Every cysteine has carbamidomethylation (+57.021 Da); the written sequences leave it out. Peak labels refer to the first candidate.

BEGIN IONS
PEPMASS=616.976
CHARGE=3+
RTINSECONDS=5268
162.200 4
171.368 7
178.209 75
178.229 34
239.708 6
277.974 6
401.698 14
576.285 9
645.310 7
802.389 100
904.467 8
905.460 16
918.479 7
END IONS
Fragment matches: nothing assigned
What it could be: unidentified

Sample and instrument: The sample was taken from Homo sapiens. Recorded for this sample: strain: HEK293T; material: cells; genotype: mysterin RING finger and ATPase mutant (H4014N/K2426A/K2775A) overexpression; extract: K-ε-GG ubiquitin remnant peptide enrichment. Protease for the digest: trypsin. Tandem mass spectra were obtained on Orbitrap Fusion Lumos by means of HCD fragmentation.